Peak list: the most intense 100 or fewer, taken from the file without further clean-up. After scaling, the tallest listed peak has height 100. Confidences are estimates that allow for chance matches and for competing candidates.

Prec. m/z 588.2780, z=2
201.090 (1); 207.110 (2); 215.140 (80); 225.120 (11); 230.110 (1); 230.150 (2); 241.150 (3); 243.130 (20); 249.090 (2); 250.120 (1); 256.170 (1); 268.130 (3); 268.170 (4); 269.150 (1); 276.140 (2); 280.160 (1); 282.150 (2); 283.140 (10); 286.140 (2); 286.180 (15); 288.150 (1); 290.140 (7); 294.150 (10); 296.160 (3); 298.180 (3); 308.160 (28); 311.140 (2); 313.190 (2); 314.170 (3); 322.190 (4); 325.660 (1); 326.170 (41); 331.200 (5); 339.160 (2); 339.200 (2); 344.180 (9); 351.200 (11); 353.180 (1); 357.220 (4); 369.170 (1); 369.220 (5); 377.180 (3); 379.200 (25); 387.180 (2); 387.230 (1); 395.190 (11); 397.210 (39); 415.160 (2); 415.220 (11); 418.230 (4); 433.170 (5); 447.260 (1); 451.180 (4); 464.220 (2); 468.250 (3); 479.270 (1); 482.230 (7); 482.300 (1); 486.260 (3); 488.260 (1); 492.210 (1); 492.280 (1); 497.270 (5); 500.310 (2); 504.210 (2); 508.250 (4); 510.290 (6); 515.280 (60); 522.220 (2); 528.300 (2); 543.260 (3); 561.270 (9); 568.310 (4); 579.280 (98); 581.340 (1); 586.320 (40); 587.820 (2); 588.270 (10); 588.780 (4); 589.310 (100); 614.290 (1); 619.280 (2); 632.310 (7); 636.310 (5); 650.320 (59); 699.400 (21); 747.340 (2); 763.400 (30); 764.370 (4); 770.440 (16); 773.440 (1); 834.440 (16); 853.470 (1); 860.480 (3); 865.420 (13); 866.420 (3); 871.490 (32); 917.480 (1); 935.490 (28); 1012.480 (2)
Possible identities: {"YFTQQGEFR": "moderate"}
Precursor neutral mass: 1174.541 Da
Explained peaks: 322.19: y2 | 508.25: y4 | 636.31: y5 | 764.37: y6 | 865.42: y7 | 1012.48: y8 | 311.14: b2 | 619.28: y5-NH3 | 747.34: y6-NH3 | 283.14: a2 | 579.28: prec-H2O++ | 866.42: y7 isotope

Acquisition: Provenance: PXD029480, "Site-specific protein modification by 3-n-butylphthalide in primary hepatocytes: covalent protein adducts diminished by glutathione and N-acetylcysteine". Species of origin: Rattus norvegicus. The digesting enzyme was trypsin. Instrument | Q Exactive HF-X.